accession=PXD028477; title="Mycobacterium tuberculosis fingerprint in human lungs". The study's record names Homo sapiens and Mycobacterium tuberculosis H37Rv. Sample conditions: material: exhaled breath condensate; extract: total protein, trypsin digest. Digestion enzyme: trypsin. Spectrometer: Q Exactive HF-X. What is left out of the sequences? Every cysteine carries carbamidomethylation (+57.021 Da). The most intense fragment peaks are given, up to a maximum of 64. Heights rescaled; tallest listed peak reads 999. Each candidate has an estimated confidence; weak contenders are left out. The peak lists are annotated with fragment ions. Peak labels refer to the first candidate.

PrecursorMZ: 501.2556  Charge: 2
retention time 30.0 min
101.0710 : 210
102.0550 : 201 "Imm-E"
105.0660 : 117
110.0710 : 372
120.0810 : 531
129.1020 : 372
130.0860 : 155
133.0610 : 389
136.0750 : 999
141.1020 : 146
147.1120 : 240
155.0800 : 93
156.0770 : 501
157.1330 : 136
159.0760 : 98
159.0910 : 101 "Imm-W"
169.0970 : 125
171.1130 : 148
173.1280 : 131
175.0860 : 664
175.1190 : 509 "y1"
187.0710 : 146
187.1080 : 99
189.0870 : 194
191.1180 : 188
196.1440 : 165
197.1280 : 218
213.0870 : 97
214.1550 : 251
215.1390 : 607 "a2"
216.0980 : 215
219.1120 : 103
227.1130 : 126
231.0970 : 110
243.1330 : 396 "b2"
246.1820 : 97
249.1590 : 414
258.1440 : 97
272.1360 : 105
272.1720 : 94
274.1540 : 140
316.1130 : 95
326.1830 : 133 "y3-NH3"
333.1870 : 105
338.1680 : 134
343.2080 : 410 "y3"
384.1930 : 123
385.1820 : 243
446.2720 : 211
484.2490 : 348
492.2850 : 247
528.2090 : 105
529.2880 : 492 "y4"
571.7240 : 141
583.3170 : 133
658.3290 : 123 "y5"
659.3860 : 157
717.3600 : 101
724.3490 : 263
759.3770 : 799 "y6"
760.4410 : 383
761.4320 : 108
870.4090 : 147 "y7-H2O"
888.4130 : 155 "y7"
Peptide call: LETEWPAR
Posterior probability: 99%
Modified residues: none | Chemical formula: C45H68N12O14 | Calculated monoisotopic mass: 1000.4978 Da | Precursor error: -1.1 ppm | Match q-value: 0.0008 | Organism: Mycobacterium tuberculosis | Order not shown by the fragments: P6-A7